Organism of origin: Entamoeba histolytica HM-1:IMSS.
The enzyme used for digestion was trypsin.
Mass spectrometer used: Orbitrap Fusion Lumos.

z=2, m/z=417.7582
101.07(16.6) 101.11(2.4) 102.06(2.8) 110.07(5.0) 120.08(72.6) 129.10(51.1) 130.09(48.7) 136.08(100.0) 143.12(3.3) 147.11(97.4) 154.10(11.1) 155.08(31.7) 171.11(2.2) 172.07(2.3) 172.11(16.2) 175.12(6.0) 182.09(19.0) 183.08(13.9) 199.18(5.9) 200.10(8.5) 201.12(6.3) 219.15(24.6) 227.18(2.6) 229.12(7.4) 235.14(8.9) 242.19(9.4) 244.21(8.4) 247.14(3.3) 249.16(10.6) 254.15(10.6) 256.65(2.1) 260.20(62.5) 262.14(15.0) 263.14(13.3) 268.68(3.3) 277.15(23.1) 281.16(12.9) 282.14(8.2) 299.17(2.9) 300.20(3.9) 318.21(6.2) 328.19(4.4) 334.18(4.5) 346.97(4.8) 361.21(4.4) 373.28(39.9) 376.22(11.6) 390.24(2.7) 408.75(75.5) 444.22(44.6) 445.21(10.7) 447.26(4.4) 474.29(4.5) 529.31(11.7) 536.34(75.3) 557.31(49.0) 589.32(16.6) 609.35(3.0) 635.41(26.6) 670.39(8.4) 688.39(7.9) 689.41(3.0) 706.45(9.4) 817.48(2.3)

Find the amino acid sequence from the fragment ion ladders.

The uncharged mass of the precursor at m/z 417.7582 (2+) is 833.502 Da.

Beginning at water plus a proton (19.018), read the y ions from the C-terminus:
y1 147.11: +128.09 = K
y2 260.20: +113.09 = L/I
y3 373.28: +113.08 = L/I
y4 536.34: +163.06 = Y
y5 635.41: +99.07 = V
y6 706.45: +71.04 = A
Step from the last y ion to MH+: 128.06 = Q

b series, N-terminal residue first, counted from a proton (1.007):
b2 200.10: +199.09 = tentatively A + Q, order unknown
b3 299.17: +99.07 = V

The peptide in the match is QAVYLLK, at 833.501 Da by calculation. The ladders do not distinguish L from I.

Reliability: almost certain, 99%
Labelled peaks: [(147.11, "y1"), (260.20, "y2"), (373.28, "y3"), (536.34, "y4"), (268.68, "y4^2"), (635.41, "y5"), (318.21, "y5^2"), (706.45, "y6"), (200.10, "b2"), (299.17, "b3"), (129.10, "y1-H2O"), (130.09, "y1-NH3"), (242.19, "y2-H2O"), (182.09, "b2-H2O"), (183.08, "b2-NH3"), (281.16, "b3-H2O"), (282.14, "b3-NH3"), (444.22, "b4-H2O"), (445.21, "b4-NH3"), (557.31, "b5-H2O"), (670.39, "b6-H2O"), (101.07, "a1"), (172.11, "a2"), (408.75, "precursor-H2O^2"), (143.12, "internal AV-CO"), (171.11, "internal AV"), (199.18, "internal LL-CO"), (227.18, "internal LL"), (235.14, "internal VY-CO"), (249.16, "internal YL-CO"), (263.14, "internal VY"), (277.15, "internal YL"), (334.18, "internal AVY"), (376.22, "internal VYL"), (390.24, "internal YLL"), (447.26, "internal AVYL"), (101.11, "imm. K"), (136.08, "imm. Y")]
Probably co-isolated: FVDLVDK/2 at m/z 418.23, with b2 247.14, y2 262.14, y3 361.21, y4 474.29, y5 589.32, y6 688.39